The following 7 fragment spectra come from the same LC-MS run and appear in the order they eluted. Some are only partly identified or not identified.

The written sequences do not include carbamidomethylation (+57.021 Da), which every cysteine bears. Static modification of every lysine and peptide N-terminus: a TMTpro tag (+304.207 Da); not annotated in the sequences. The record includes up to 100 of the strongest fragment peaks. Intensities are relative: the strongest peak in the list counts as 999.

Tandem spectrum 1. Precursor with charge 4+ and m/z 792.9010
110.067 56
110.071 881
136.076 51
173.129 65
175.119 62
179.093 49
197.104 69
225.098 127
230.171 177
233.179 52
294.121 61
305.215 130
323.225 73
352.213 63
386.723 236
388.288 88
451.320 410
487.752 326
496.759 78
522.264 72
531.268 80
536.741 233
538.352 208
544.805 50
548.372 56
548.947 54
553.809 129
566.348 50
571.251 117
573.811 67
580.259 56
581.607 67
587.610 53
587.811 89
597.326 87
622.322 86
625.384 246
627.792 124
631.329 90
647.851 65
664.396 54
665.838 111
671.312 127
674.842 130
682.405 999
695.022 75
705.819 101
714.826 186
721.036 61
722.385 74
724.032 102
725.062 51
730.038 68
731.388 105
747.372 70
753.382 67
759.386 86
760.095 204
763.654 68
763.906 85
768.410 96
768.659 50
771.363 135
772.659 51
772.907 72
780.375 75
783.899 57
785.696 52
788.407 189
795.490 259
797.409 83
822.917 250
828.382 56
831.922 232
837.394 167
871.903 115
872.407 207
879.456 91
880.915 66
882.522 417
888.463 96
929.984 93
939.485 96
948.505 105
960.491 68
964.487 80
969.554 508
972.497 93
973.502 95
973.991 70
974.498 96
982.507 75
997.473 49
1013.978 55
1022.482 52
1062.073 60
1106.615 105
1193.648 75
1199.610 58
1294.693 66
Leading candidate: RQNS[Phospho]SDSISSLNSITSHSSIGSSK isolated at M+1
Confidence: strong, 95%
Could also be: RQNSS[Phospho]DSISSLNSITSHSSIGSSK isolated at M+1, very weak, 5%
The fragments leave the site open.
Fragment ions (top candidate):
- 110.07: H immonium
- 197.10: SH-CO internal
- 225.10: SH internal
- 305.22: intact tag
- 352.21: b3++
- 386.72: b4-H3PO4++
- 451.32: y1
- 487.75: b6-H3PO4++
- 531.27: b7-H3PO4++
- 536.74: b6++
- 538.35: y2
- 544.81: y8-H2O++
- 553.81: y8++
- 571.25: b7-H2O++
- 580.26: b7++
- 587.81: b8-H3PO4++
- 597.33: y9++
- 625.38: y3
- 627.79: b8-H2O++
- 631.33: b9-H3PO4++
- 647.85: y10++
- 664.40: y4-H2O
- 671.31: b9-H2O++
- 674.84: b10-H3PO4++
- 682.41: y4
- 714.83: b10-H2O++
- 731.39: b11-H3PO4++
- 771.36: b11-H2O++
- 780.38: b11++
- 795.49: y5
- 828.38: b12-H2O++
- 831.92: b13-H3PO4++
- 837.39: b12++
- 871.90: b13-H2O++
- 872.41: b13-H2O++ isotope
- 880.92: b13++
- 882.52: y6
- 888.46: b14-H3PO4++
- 948.51: y16++
- 969.55: y7
- 974.50: b6-H3PO4
- 982.51: b16-H3PO4++
- 1022.48: b16-H2O++
- 1106.62: y8
- 1193.65: y9
- 1294.69: y10

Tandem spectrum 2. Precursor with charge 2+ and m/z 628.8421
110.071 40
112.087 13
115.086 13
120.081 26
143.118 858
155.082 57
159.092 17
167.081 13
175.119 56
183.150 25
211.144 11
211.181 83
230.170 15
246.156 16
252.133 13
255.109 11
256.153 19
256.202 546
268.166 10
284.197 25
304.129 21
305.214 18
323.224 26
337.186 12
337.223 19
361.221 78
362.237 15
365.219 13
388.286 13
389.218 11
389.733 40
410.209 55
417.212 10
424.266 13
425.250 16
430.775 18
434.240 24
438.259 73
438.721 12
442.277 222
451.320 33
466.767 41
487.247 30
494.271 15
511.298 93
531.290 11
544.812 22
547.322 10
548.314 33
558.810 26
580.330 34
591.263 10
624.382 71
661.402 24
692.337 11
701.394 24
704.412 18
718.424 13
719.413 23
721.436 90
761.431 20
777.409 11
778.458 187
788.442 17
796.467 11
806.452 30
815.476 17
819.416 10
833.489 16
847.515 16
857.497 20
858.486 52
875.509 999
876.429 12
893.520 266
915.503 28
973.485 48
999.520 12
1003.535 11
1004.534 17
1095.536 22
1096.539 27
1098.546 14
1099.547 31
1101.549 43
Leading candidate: VMS[Phospho]LPVAR
Confidence: moderate, 65%
Fragment ions:
- 112.09: R-NH3 immonium
- 175.12: y1
- 246.16: y2
- 305.21: intact tag
- 424.27: y4-H2O
- 425.25: y4-NH3
- 442.28: y4
- 624.38: y6-H3PO4

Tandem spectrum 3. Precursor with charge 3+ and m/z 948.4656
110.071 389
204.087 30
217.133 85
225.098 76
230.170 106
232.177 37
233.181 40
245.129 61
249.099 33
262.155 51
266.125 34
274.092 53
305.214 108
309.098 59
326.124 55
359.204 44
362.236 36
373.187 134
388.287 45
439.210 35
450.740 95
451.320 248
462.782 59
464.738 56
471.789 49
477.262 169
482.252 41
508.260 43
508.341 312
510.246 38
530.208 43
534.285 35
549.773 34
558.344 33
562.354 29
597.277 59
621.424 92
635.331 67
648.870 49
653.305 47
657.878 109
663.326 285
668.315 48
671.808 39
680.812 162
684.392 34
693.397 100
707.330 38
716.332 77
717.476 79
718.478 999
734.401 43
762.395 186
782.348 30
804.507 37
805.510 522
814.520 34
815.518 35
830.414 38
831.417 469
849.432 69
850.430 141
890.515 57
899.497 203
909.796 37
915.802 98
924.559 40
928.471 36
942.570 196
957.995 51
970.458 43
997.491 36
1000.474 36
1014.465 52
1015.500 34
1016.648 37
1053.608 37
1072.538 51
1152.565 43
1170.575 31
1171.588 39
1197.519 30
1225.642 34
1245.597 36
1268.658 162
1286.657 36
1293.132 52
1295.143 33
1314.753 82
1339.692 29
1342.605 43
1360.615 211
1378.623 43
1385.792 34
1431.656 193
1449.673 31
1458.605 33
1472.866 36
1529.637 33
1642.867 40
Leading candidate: GDGEVS[Phospho]PSTEDAPFQHSPLGK
Confidence: strong, 95%
Fragment ions:
- 110.07: H immonium
- 217.13: PF-CO internal
- 225.10: HS internal
- 245.13: PF internal
- 266.13: QH internal
- 305.21: intact tag
- 362.24: b1
- 373.19: PFQ internal
- 451.32: y1
- 462.78: y6-H2O++
- 471.79: y6++
- 477.26: b2
- 508.34: y2
- 510.25: PFQH internal
- 530.21: PSTED internal
- 534.29: b3
- 597.28: PFQHS internal
- 621.42: y3
- 635.33: a4
- 648.87: y9-H2O++
- 657.88: y9++
- 663.33: b4
- 684.39: y10-H2O++
- 693.40: y10++
- 718.48: y4
- 734.40: a5
- 762.40: b5
- 805.51: y5
- 831.42: b6-H3PO4
- 915.80: prec-H3PO4+++
- 924.56: y6-H2O
- 928.47: b7-H3PO4
- 942.57: y6
- 958.00: y15++
- 1014.47: b17-H3PO4++
- 1015.50: b8-H3PO4
- 1053.61: y7-NH3
- 1245.60: b10-H3PO4
- 1314.75: y9
- 1360.62: b11-H3PO4
- 1385.79: y10
- 1431.66: b12-H3PO4
- 1458.61: b11
- 1529.64: b12

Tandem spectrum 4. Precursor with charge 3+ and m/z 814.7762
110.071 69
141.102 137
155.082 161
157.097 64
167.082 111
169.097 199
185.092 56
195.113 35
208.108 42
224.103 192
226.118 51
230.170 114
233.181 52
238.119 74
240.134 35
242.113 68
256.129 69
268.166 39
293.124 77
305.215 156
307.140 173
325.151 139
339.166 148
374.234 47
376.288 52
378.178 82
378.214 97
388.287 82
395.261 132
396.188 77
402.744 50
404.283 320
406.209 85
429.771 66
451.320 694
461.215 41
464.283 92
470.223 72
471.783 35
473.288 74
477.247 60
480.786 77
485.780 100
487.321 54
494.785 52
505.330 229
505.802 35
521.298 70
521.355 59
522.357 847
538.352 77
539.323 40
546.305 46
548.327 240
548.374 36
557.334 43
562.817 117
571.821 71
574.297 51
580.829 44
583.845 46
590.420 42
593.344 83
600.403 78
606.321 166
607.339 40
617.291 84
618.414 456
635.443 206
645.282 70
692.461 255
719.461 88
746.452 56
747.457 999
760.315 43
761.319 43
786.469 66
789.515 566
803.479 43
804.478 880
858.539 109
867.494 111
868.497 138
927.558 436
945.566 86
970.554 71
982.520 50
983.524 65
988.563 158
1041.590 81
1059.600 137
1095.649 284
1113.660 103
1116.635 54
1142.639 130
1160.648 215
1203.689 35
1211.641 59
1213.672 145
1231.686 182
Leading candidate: VTLEGPSATAPASS[Phospho]PGLAK
Confidence: strong, 95%
Fragment ions:
- 141.10: AP-CO internal
- 155.08: GP internal
- 157.10: PS-CO internal
- 167.08: PS-H2O internal
- 169.10: AP internal
- 185.09: PS internal
- 224.10: GPS-H2O internal
- 238.12: PSA-H2O internal
- 240.13: APA internal
- 242.11: GPS internal
- 256.13: PSA internal
- 268.17: PGL internal
- 305.22: intact tag
- 376.29: a1
- 395.26: y5++
- 404.28: b1
- 429.77: y6-H3PO4++
- 451.32: y1
- 473.29: y7-H3PO4++
- 487.32: b2-H2O
- 505.33: b2
- 522.36: y2
- 557.33: y9-H3PO4++
- 590.42: a3
- 600.40: b3-H2O
- 606.32: y9++
- 618.41: b3
- 635.44: y3
- 692.46: y4
- 719.46: a4
- 747.46: b4
- 786.47: b5-H2O
- 789.52: y5
- 804.48: b5
- 858.54: y6-H3PO4
- 945.57: y7-H3PO4
- 970.55: b7-H2O
- 988.56: b7
- 1041.59: b8-H2O
- 1059.60: b8
- 1113.66: y9-H3PO4
- 1142.64: b9-H2O
- 1160.65: b9
- 1203.69: a10
- 1211.64: y9
- 1213.67: b10-H2O
- 1231.69: b10

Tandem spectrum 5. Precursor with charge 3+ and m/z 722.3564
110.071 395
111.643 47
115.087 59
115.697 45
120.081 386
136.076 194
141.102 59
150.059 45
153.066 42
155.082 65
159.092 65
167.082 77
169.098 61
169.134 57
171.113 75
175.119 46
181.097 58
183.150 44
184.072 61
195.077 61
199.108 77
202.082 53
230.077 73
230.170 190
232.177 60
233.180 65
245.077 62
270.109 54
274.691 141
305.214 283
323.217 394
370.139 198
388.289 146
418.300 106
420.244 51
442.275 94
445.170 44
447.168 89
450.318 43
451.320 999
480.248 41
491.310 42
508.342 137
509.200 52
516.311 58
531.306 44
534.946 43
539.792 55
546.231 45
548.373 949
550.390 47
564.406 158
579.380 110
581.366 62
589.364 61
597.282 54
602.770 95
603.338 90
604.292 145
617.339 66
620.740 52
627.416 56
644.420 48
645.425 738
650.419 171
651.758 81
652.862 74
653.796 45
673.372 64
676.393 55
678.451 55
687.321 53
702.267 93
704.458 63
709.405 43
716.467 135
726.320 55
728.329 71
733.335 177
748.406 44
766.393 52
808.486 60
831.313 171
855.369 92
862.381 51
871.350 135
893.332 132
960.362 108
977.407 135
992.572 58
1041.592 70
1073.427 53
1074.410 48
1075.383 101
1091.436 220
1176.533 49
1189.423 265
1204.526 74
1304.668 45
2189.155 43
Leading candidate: S[Phospho]DDEEDNLFAPPK
Confidence: strong, 90%
Fragment ions:
- 120.08: F immonium
- 141.10: AP-CO internal
- 169.10: AP internal
- 202.08: DN-CO internal
- 230.08: DN internal
- 245.08: DE internal
- 274.69: y2++
- 305.21: intact tag
- 323.22: y3++
- 451.32: y1
- 548.37: y2
- 604.29: b3-H3PO4
- 627.42: y3-H2O
- 645.43: y3
- 702.27: b3
- 716.47: y4
- 733.34: b4-H3PO4
- 831.31: b4
- 862.38: b5-H3PO4
- 960.36: b5
- 977.41: b6-H3PO4
- 1075.38: b6
- 1091.44: b7-H3PO4
- 1189.42: b7
- 1204.53: b8-H3PO4

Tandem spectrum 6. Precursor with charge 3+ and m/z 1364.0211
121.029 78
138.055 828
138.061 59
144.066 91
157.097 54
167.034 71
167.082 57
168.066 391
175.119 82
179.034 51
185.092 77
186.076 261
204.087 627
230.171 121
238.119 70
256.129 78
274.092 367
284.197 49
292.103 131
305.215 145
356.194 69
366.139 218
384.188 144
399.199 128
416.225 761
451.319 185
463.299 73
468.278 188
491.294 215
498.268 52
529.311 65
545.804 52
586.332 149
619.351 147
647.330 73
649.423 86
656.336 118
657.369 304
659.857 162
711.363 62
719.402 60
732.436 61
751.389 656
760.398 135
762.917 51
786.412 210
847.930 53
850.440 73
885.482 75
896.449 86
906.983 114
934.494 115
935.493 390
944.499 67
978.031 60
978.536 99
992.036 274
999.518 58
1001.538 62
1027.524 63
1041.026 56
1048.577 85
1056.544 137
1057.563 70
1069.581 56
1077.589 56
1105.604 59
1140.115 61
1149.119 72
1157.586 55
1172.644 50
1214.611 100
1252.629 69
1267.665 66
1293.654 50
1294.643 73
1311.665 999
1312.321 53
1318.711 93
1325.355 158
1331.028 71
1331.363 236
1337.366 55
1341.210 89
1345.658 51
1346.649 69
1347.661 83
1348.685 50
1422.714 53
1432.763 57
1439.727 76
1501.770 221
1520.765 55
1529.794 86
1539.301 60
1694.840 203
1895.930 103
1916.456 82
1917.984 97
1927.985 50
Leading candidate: WQLSDRVEGGS[Phospho]PTLGLLGGSPSAQPGTGNVEAGIPSGR isolated at M+1
Confidence: strong, 95%
Fragment ions:
- 157.10: SP-CO internal
- 167.08: SP-H2O internal
- 175.12: y1
- 185.09: SP internal
- 238.12: PSA-H2O internal
- 256.13: PSA internal
- 284.20: LGL internal
- 305.22: intact tag
- 384.19: PSAQ internal
- 399.20: y4-NH3
- 416.23: y4
- 463.30: a1
- 491.29: b1
- 529.31: y5
- 545.80: b6++
- 586.33: y6
- 619.35: b2
- 647.33: y14-H2O++
- 656.34: y14++
- 657.37: y7
- 659.86: b8++
- 711.36: y15-H2O++
- 732.44: b3
- 751.39: b11-H3PO4++
- 786.41: y8
- 847.93: y18++
- 850.44: b13-H3PO4++
- 885.48: y9
- 906.98: b14-H3PO4++
- 934.49: b5
- 935.49: b15-H3PO4++
- 992.04: b16-H3PO4++
- 999.52: y10
- 1041.03: b16++
- 1048.58: b17-H3PO4++
- 1056.54: y11
- 1105.60: b19-H3PO4++
- 1149.12: b20-H3PO4++
- 1157.59: y12
- 1172.64: b7-NH3
- 1214.61: y13
- 1293.65: y14-H2O
- 1294.64: y14-NH3
- 1311.67: y14
- 1318.71: b8
- 1331.03: prec-H3PO4+++
- 1331.36: prec-H3PO4+++ isotope
- 1422.71: y15-NH3
- 1432.76: b10
- 1439.73: y15
- 1501.77: b11-H3PO4
- 1694.84: y18
- 1895.93: y21

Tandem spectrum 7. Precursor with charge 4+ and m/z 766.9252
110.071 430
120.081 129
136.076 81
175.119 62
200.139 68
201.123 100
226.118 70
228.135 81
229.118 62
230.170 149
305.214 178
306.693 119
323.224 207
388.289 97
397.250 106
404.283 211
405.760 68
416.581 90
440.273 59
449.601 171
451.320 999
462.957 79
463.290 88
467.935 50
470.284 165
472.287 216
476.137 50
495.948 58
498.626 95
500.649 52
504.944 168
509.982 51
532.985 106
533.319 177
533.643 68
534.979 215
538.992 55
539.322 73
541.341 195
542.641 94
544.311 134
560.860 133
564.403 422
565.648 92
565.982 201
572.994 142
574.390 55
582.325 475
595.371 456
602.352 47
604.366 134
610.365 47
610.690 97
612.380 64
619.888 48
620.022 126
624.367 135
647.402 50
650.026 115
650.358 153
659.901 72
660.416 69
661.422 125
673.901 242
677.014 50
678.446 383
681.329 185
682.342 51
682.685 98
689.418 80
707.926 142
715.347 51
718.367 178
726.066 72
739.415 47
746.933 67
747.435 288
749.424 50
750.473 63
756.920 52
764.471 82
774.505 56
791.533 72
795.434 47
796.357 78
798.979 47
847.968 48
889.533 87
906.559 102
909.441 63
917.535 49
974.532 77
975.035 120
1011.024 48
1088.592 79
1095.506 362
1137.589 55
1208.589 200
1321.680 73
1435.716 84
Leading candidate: VHFKS[Phospho]PQISMSDIDLNLK
Confidence: very strong, 99%
Fragment ions:
- 110.07: H immonium
- 120.08: F immonium
- 305.21: intact tag
- 404.28: b1
- 451.32: y1
- 504.94: b7+++
- 541.34: b2
- 542.64: b8+++
- 560.86: b4++
- 564.40: y2
- 595.37: b5-H3PO4++
- 602.35: y8-H2O++
- 660.42: a3
- 661.42: y3-NH3
- 678.45: y3
- 682.69: b12+++
- 707.93: b7-H3PO4++
- 756.92: b7++
- 764.47: b8-H3PO4++
- 774.51: y4-NH3
- 791.53: y4
- 847.97: b9-H2O++
- 889.53: y5-NH3
- 906.56: y5
- 974.53: b12-H3PO4++
- 975.04: b12-H3PO4++ isotope
- 1088.59: b14-H3PO4++

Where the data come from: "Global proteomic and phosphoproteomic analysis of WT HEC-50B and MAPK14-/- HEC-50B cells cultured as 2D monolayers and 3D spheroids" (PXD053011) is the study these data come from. Origin (species): Homo sapiens. Sample conditions: strain: HEC-50B; material: cells; time: 12 days culture; extract: phosphopeptides (Fe-NTA enrichment); mixed conditions: wild type and MAPK14 knockout, 2D monolayer and 3D spheroid; fraction: 1. Proteins were digested with trypsin. Measured on Orbitrap Exploris 480 (HCD).